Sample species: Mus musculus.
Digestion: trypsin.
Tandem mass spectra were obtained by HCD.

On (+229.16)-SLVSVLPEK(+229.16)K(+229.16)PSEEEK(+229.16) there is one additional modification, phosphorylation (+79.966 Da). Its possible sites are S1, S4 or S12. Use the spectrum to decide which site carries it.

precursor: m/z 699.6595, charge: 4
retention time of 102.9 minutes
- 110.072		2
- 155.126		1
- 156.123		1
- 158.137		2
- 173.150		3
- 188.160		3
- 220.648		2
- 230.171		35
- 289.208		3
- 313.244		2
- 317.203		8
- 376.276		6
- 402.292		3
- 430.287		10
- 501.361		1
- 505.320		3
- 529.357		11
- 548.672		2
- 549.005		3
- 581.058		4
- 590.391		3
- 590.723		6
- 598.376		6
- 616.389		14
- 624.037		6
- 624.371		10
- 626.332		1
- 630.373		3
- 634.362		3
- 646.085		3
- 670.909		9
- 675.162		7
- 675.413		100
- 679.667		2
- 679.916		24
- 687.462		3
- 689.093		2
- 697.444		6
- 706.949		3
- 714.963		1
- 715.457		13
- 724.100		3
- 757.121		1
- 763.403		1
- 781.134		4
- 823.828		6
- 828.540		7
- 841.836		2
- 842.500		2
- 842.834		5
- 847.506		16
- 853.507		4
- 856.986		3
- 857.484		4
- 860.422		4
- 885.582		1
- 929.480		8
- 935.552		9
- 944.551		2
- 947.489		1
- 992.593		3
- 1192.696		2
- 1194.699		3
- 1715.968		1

Placement on S12 fits b4 at 616.389, b5 at 715.457 and b6 at 828.540; placement on S4 does not. Placement on S12 fits b3 at 529.357, b4 at 616.389 and b5 at 715.457; placement on S1 does not. (+229.16)-SLVSVLPEK(+229.16)K(+229.16)PS(+79.97)EEEK(+229.16), with S12 as the site.

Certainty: high, 99%
Labelled peaks: 230.171 -> tag ion, 289.208 -> a1, 317.203 -> b1, 376.276 -> y1, 402.292 -> a2, 430.287 -> b2, 501.361 -> a3, 505.320 -> y2, 529.357 -> b3, 590.391 -> b10+++, 590.723 -> b10+++ isotope, 598.376 -> b4-H2O, 616.389 -> b4, 634.362 -> y3, 675.162 -> precursor-H3PO4++++, 687.462 -> a5, 697.444 -> b5-H2O, 715.457 -> b5, 763.403 -> y4, 828.540 -> b6, 929.480 -> y6-H3PO4, 935.552 -> y10-H3PO4++